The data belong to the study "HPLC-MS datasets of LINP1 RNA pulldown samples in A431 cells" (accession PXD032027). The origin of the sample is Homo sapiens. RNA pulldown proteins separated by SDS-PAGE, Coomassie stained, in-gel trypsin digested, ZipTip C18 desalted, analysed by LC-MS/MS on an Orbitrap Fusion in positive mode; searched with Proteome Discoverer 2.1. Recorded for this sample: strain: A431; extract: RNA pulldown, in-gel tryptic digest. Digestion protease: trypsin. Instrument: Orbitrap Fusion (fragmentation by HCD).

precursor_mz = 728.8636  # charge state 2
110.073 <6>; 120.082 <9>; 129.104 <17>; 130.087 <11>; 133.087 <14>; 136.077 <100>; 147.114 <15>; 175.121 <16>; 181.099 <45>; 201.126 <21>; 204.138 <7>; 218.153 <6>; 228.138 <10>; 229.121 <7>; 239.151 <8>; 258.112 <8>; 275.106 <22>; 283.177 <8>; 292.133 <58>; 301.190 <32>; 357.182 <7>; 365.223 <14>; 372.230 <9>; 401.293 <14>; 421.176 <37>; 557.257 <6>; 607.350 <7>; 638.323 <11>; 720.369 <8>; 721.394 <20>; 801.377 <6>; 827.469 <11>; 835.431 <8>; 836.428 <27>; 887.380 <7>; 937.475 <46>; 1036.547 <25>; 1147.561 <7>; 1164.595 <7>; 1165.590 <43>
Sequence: YQEVTN[+0.9840]NLEFAK, 95% or YQEVTNN[+0.9840]LEFAK, 5%
Positional isomers that this scan does not fully resolve.
Theoretical neutral mass: 1455.6882 Da
Error: +16.8 ppm
Share of listed intensity explained: 70%
Protein match: Caprin-1 (CAPRIN1, Q14444)
Location: 99-110
Taxon: Homo sapiens
Precursor neutral mass: 1455.713 Da
Residues the ladder does not order: Y1-Q2, L8-E9
Peak identities under the best match:
147.114 → y(1)
218.153 → y(2)
365.223 → y(3)
607.350 → y(5)
721.394 → y(6)
836.428 → y(7)
937.475 → y(8)
1036.547 → y(9)
1165.590 → y(10)
292.133 → b(2)
421.176 → b(3)
129.104 → y(1)-H2O
130.087 → y(1)-NH3
201.126 → y(2)-NH3
638.323 → y(11)-H2O++
275.106 → b(2)-NH3
228.138 → internal NL
229.121 → internal EV
258.112 → internal QE
357.182 → internal QEV
120.082 → immonium F
136.077 → immonium Y